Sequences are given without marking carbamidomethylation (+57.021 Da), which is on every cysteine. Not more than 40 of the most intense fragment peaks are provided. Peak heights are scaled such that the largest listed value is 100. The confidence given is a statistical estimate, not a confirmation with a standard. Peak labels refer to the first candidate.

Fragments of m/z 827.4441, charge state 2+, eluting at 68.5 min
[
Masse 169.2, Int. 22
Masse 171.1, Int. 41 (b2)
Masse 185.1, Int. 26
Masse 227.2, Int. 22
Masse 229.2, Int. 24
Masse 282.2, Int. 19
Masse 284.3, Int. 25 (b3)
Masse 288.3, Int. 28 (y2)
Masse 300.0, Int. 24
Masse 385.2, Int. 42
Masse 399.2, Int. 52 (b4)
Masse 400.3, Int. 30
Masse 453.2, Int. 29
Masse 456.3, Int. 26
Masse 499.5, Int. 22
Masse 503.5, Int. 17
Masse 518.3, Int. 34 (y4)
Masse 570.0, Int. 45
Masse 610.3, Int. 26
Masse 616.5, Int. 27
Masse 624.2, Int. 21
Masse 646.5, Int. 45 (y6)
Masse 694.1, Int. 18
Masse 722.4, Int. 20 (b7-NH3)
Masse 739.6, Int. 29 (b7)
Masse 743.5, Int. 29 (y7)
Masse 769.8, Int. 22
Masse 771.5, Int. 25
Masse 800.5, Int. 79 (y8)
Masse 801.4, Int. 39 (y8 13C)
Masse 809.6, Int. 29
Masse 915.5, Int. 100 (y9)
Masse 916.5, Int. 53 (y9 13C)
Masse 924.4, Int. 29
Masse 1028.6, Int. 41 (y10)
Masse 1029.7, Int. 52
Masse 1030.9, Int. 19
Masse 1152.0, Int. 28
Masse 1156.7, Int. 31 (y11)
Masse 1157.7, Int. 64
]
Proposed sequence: VALDVQLDGPGATELR
Match confidence: 99%
Calculated mass: 1652.8733 Da
Error: +0.2 ppm
Bond coverage: 11 of 15
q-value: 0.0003
Neutral mass: 1652.874 Da
Residues whose order the peaks leave open: V1-A2, G11-A12, T13-E14, L15-R16

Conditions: The sample was taken from Methylorubrum extorquens PA1. The sample: strain: PA1; material: bacterial cells. The protease here was trypsin. For these measurements the instrument was Orbitrap Fusion and fragmentation was done by HCD. The fragment scans are low resolution (about ±0.5 m/z).